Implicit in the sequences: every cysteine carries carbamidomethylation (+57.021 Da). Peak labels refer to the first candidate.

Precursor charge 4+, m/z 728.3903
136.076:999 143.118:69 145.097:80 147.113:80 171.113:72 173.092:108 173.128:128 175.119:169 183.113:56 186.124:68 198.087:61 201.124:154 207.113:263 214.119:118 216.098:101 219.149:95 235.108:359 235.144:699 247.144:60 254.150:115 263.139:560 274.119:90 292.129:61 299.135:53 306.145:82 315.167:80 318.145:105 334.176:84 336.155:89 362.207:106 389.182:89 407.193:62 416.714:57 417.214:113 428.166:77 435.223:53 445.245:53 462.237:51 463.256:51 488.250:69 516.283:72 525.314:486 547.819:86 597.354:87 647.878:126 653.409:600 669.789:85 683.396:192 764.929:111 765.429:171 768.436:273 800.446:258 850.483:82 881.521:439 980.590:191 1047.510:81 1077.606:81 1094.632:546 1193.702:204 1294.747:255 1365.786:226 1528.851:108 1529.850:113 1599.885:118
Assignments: 175.119: y1, 186.124: y3²⁺, 525.314: y5, 653.409: y6, 768.436: y7, 881.521: y8, 980.590: y9, 1094.632: y10, 547.819: y10²⁺, 1193.702: y11, 597.354: y11²⁺, 1294.747: y12, 647.878: y12²⁺, 1365.786: y13, 683.396: y13²⁺, 1528.851: y14, 764.929: y14²⁺, 1599.885: y15, 800.446: y15²⁺, 263.139: b2, 362.207: b3, 463.256: b4, 1077.606: y10-NH3, 445.245: b4-H2O, 516.283: b5-H2O, 1047.510: b11-H2O, 235.144: a2, 143.118: int(VA-CO), 145.097: int(TA-CO), 171.113: int(VA), 173.092: int(TA), 173.128: int(VT-CO), 183.113: int(VT-H2O), 198.087: int(TN-H2O), 201.124: int(VT), 207.113: int(SF-CO), 214.119: int(VN), 216.098: int(TN), 219.149: int(FV-CO), 235.108: int(SF), 247.144: int(FV), 254.150: int(GPV), 274.119: int(GSF-H2O), 292.129: int(GSF), 306.145: int(AYA), 315.167: int(TVN), 318.145: int(YAT-H2O), 334.176: int(SFV), 336.155: int(YAT), 407.193: int(AYAT), 435.223: int(YATV), 136.076: Imm-Y, 765.429: y14²⁺ iso1, 1529.850: y14 iso1
Candidate peptides:
1. YVVTATNTAGSFVAYATVNVLDKPGPVR (99%)
Bond coverage: 16 of 27
Taxon: Homo sapiens
Observed mass: 2909.532 Da
Residues whose order the peaks leave open: Y1-V2, A5-V13, P24-G25, P26-V27

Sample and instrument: Derived from Homo sapiens. The sample: clinical group: histologically normal; time: fetal; material: heart; extract: SDS-PAGE gel protein fractionation; method: gel fractionation, LTQ Orbitrap Velos; fraction: 05. Digestion was done with trypsin. For these spectra the fragmentation method was HCD.